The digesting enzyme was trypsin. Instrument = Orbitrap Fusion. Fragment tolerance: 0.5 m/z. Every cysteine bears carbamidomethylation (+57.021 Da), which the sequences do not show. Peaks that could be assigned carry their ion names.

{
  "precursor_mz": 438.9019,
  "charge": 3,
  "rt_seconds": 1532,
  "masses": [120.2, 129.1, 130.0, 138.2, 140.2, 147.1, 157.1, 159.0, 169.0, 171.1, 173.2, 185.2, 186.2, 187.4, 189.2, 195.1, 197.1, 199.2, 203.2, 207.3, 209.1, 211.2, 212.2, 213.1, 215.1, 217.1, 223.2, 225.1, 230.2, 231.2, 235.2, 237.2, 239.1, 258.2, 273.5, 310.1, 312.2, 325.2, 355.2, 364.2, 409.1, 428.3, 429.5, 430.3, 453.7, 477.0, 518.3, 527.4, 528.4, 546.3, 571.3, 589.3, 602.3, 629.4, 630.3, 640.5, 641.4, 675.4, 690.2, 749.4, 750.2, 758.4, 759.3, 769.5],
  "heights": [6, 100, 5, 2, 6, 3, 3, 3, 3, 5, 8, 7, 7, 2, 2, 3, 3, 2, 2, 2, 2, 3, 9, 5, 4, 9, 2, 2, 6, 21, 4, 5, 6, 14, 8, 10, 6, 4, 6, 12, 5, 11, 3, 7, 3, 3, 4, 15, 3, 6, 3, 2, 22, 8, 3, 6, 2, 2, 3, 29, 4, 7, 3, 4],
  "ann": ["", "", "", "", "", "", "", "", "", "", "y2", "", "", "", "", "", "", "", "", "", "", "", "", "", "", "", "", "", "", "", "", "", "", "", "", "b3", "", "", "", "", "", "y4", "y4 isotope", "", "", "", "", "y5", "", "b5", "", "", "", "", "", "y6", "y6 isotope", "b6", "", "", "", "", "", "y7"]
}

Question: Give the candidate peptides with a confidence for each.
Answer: DGHVHEIVVRPG
Confidence in the match: 0.99

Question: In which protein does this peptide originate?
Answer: Short-chain dehydrogenase/reductase SDR (MSMEI_6728, I7GGS2), residues 210 to 221.